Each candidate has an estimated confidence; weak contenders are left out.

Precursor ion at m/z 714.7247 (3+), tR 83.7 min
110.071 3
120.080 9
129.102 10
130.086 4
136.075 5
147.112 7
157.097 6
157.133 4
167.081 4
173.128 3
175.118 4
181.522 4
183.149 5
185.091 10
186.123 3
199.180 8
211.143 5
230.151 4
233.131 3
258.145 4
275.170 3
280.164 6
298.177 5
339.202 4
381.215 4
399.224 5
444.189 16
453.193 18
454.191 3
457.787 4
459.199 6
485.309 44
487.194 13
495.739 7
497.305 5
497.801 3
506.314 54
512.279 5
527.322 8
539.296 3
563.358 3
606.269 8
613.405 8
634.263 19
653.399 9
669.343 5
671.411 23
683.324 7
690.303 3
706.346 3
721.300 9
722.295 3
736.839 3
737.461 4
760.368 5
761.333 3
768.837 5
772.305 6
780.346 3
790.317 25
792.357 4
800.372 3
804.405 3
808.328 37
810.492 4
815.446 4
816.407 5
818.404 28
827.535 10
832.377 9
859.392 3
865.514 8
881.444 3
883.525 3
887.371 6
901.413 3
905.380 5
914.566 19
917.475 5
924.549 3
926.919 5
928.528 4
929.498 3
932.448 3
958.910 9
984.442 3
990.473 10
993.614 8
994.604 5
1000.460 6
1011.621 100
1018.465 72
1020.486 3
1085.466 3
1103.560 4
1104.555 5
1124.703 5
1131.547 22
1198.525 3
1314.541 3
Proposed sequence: SDFHFSSPIIPSLTKPLQK
Posterior probability: 0.99
Mods: none | Calculated monoisotopic mass: 2141.1521 Da | Mass error: +0.1 ppm | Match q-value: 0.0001 | From protein: Clp R domain-containing protein (KIW84_013161, A0A9D5BJM7) | Location: 162-180 | Residues the ladder does not order: S1-H4, L13-T14, P16-L17
Identified fragments:
1011.621 y9
1018.465 b9
506.314 y9++
485.309 y4
808.328 b7
790.317 b7-H2O
1131.547 b10
634.263 b5
914.566 y8
453.193 b8++
444.189 b8-H2O++
487.194 b4
129.102 y1-H2O
827.535 y7
185.091 internal-SP
990.473 a9
120.080 imm F
721.300 b6
606.269 a5
993.614 y9-H2O
613.405 y5
527.322 internal-PSLTK
147.112 y1
1000.460 b9-H2O
459.199 a4
887.371 b8-H2O
280.164 internal-SPI-H2O
157.097 internal-SP-CO
183.149 internal-PI-CO
399.224 internal-PSLT
905.380 b8
497.305 y9-H2O++
211.143 internal-PI
298.177 internal-SPI
1124.703 y10
994.604 y9-NH3
1104.555 a10 13C
1103.560 a10
339.202 internal-PLQ
167.081 internal-SP-H2O
457.787 y8++
258.145 y2-NH3
230.151 internal-TK
130.086 y1-NH3
110.071 imm H
275.170 y2
497.801 y9-NH3++

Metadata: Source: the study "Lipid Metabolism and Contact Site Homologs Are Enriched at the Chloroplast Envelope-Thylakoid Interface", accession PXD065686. The sample material stems from Lathyrus oleraceus. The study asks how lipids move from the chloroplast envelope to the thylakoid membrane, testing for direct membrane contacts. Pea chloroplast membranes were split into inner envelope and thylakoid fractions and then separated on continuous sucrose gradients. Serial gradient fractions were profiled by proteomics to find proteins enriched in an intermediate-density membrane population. Conditions of this sample: material: chloroplast membrane fraction; extract: sucrose gradient membrane fraction, in-gel tryptic digest. The proteins had been digested by trypsin. Analysis was carried out on Orbitrap Eclipse.